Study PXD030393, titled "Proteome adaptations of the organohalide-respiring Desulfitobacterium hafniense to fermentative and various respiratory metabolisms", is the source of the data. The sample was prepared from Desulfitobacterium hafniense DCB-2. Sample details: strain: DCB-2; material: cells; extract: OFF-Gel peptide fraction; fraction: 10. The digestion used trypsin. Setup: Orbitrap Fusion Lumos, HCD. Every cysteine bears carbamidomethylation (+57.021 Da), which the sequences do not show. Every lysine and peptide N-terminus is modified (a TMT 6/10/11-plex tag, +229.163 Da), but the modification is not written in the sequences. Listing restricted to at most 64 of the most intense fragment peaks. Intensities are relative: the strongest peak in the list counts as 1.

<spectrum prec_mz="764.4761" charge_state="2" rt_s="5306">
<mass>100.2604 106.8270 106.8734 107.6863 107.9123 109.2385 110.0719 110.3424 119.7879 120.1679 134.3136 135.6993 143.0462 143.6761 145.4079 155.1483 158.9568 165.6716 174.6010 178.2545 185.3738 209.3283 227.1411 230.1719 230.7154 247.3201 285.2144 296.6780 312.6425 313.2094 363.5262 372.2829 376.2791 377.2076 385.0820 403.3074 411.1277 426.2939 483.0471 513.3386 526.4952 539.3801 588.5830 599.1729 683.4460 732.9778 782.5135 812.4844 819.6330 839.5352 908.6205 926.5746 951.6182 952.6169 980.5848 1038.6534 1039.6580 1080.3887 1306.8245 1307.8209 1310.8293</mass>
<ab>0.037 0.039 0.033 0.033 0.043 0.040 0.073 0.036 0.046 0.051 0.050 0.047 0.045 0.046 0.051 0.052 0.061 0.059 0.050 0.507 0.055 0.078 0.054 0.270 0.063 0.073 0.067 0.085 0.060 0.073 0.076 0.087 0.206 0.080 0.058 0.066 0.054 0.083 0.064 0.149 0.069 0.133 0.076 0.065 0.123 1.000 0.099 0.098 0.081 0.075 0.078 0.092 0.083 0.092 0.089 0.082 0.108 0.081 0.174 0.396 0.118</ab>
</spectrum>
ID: M[Oxidation]ILLEGLHK (prob. 90%)
Calculated monoisotopic mass: 1526.9260 Da
Mass error: +7.6 ppm
Explained intensity: 23%
Precursor neutral mass: 1526.938 Da
Order not fixed by the main ion series: G6-L7
Matched peaks: 110.0719 (imm(H)) | 230.1719 (cleaved tag) | 376.2791 (y1) | 377.2076 (b1) | 426.2939 (b2-CH4SO) | 513.3386 (y2) | 539.3801 (b3-CH4SO) | 683.4460 (y4) | 812.4844 (y5) | 951.6182 (b7-CH4SO) | 952.6169 (b7-CH4SO 13C) | 1038.6534 (y7)